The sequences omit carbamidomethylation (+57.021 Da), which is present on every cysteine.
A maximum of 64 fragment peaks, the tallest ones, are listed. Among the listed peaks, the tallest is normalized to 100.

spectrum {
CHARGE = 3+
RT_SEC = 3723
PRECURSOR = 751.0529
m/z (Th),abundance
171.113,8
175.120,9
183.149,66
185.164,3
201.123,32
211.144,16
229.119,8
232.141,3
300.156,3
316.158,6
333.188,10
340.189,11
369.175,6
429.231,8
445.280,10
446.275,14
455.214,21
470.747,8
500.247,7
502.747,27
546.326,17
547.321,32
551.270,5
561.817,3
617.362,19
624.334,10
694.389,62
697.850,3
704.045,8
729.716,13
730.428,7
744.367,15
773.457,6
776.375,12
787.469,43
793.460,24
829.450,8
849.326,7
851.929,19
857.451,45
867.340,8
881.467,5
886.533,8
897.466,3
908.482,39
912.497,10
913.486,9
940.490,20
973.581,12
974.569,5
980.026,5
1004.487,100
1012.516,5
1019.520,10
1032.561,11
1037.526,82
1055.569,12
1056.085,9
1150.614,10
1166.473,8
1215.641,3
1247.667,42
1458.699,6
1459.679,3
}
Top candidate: DIDRPFLM[+15.9949]PIEDVFTITGR, 99%
Mods: oxidation on M8 | Intensity explained: 72% | Species: Frankia alni | Neutral mass: 2250.137 Da | Residues whose order the peaks leave open: D1-I2, D3-R4, P5-F6
Matched peaks:
y1	175.120
PI-CO internal	183.149
a2	201.123
PI internal	211.144
b2	229.119
y2	232.141
y3-NH3	316.158
y3	333.188
PIE internal	340.189
b7++	429.231
y4	446.275
PIED internal	455.214
b4	500.247
b8++	502.747
y5	547.321
b9++	551.270
y11++	624.334
y6	694.389
y12++	697.850
prec-CH4SO+++	729.716
b6	744.367
y7	793.460
b7	857.451
y8	908.482
b8-CH4SO	940.490
b8	1004.487
y9-H2O	1019.520
y9	1037.526
y10	1150.614
y11	1247.667
b12	1458.699
Apparently also in the isolation window: SGETEDTFIADLSVGLATGQIK, charge 3, m/z 751.38; its peaks: y4 445.280, y5 546.326, y6 617.362, y8 787.469, b8 867.340, y9 886.533

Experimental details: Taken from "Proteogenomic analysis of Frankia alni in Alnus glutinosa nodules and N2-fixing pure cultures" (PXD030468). The sample is from Frankia alni. Experimental condition: strain: ACN14a. The proteins were cleaved with trypsin. The mass spectrometer used for acquisition was Q Exactive HF.